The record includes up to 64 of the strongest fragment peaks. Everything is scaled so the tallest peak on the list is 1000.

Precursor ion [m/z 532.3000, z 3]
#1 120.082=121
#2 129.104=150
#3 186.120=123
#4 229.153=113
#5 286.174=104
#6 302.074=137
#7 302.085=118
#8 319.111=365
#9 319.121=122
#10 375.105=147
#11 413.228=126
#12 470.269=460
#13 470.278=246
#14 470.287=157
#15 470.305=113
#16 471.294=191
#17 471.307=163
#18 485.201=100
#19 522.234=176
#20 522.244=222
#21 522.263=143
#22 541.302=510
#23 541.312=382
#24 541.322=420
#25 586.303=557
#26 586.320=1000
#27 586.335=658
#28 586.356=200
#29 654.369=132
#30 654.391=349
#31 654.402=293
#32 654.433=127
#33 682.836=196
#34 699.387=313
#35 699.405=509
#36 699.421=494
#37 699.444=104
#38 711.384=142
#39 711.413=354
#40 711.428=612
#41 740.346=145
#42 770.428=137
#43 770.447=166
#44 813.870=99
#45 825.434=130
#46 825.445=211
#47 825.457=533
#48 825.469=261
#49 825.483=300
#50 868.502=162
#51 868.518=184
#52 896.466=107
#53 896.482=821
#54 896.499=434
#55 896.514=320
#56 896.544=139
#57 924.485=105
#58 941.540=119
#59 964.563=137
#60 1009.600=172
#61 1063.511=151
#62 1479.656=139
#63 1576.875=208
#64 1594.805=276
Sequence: RVVDALGNAIDGKGPI (confidence 90%)
Error: -3.6 ppm
Cleavages seen: 10 of 15
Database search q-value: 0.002
Protein: ATP synthase F(1) complex subunit alpha, mitochondrial (ATP5F1A, P25705)
Species: Homo sapiens
Peak annotations: y2 at 229.153 | y3 at 286.174 | b8^2 at 413.228 | b4 at 470.269 | y5 at 471.294 | b5 at 541.312 | y6 at 586.320 | b6 at 654.391 | y7 at 699.405 | y15-NH3^2 at 711.384 | b7 at 711.413 | y8 at 770.447 | b8 at 825.457 | a9 at 868.502 | b9 at 896.499 | y10-NH3 at 924.485

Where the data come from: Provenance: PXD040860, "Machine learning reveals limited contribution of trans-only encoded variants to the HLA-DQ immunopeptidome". Sample organism: Homo sapiens. Sample details: run type: fraction series; strain: IHW09090; material: HLA-homozygous B lymphoblastoid cells; medium: RPMI with 15% fetal bovine serum and sodium pyruvate; extract: HLA-DQ-bound peptides (SPVL3 antibody affinity eluate); fraction: RP-HPLC fraction 21. No protease digestion was performed before the peptides were measured. Run on TripleTOF 5600.